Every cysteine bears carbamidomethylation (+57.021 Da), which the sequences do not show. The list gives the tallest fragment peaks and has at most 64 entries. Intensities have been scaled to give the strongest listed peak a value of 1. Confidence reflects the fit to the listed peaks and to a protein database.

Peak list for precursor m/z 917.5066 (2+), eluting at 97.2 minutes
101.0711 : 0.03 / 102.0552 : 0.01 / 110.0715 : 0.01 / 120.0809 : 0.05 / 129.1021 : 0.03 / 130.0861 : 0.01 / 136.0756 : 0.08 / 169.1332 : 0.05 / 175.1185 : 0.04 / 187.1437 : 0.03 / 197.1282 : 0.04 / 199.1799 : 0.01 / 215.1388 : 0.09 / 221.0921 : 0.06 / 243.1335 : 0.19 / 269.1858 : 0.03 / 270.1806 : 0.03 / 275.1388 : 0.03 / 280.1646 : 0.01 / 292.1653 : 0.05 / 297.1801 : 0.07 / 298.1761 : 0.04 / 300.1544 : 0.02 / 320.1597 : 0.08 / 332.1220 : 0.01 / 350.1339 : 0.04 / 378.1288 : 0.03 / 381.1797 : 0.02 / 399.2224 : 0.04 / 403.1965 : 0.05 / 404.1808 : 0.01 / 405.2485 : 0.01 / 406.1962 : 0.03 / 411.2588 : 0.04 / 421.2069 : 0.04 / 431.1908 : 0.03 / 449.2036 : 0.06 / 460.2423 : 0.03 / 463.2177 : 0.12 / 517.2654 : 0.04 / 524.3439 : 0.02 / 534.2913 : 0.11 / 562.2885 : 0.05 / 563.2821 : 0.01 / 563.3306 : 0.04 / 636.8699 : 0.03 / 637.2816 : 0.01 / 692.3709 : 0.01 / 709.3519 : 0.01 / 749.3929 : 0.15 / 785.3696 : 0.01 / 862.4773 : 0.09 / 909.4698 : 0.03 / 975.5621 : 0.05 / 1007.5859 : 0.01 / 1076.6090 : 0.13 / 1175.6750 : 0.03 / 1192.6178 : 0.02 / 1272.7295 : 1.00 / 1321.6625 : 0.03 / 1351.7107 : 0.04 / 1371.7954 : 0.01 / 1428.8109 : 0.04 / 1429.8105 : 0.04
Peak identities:
| m/z | ion |
|---|---|
| 1272.7295 | y12 |
| 243.1335 | b2 |
| 749.3929 | y7 |
| 1076.6090 | y10 |
| 463.2177 | b4 |
| 534.2913 | a5 |
| 862.4773 | y8 |
| 215.1388 | a2 |
| 320.1597 | internal-YGV |
| 136.0756 | imm(Y) |
| 221.0921 | internal-YG |
| 449.2036 | internal-EYGV |
| 120.0809 | imm(F) |
| 975.5621 | y9 |
| 169.1332 | internal-VP-CO |
| 562.2885 | b5 |
| 411.2588 | internal-PVTL |
| 197.1282 | internal-VP |
| 298.1761 | internal-PVT |
| 350.1339 | internal-EYG |
| 175.1185 | y1 |
| 1429.8105 | y14 M+1 |
| 563.3306 | y5 |
| 1428.8109 | y14 |
| 636.8699 | y12(2+) |
| 1175.6750 | y11 |
| 406.1962 | b3 |
| 524.3439 | internal-PVTLI |
| 300.1544 | internal-IGE |
| 280.1646 | internal-PVT-H2O |
| 692.3709 | y6 |
| 1371.7954 | y13 |
| 102.0552 | imm(E) |
| 332.1220 | internal-EYG-H2O |
Peptide matches:
1) LEYGVPVTLIGEAVFAR	0.99
Mods: none; Calculated monoisotopic mass: 1833.0036 Da; Explained intensity: 78%; Taxon: Homo sapiens; Precursor neutral mass: 1832.999 Da; Order not fixed by the main ion series: L1-E2, A13-A16

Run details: Source organism: Homo sapiens. Sample details: material: saliva; clinical group: healthy; fraction: 7. The fragments were produced by HCD.